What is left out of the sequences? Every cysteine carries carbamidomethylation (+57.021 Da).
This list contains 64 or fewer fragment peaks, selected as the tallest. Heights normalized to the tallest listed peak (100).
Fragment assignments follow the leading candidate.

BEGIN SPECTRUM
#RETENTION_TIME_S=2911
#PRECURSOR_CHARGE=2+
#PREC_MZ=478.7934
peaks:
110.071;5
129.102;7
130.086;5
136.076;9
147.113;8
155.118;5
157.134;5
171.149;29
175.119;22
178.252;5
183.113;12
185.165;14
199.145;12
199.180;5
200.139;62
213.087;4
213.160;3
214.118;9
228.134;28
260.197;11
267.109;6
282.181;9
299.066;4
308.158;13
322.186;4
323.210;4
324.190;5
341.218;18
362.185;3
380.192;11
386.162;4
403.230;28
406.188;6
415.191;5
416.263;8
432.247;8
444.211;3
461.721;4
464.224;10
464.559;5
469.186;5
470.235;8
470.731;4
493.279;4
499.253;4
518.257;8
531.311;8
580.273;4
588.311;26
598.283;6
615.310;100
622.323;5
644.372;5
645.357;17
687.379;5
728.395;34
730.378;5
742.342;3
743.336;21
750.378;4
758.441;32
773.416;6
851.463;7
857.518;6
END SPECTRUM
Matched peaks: [(129.10, "y_1-H2O"), (130.09, "y_1-NH3"), (147.11, "y_1"), (171.15, "a_2"), (199.15, "b_2"), (260.20, "y_2"), (432.25, "y_4"), (531.31, "y_5"), (645.36, "y_6"), (758.44, "y_7"), (857.52, "y_8")]
Peptide: VVINVGDIK
Confidence in the match: 0.99
Mods: none
Monoisotopic mass: 955.5702 Da
Precursor error: +2.1 ppm
Bonds covered: 7 of 8
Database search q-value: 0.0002
Protein's organism: Moorella thermoacetica
Neutral mass: 955.572 Da
Order taken from the database: G6-D7
Apparently also in the isolation window: EHLIEQVGDQLR, 3+, precursor 479.59. Ions: y_1 175.12, b_2 267.11, b_3 380.19, y_3 416.26, b_4 493.28, y_5 588.31, b_5 622.32, y_6 687.38, b_6 750.38

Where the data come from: In terms of species, the sample is from Moorella thermoacetica ATCC 39073. Conditions of this sample: strain: ATCC 39073. Digestion: trypsin. Spectra from Orbitrap Fusion Lumos, fragmentation method HCD.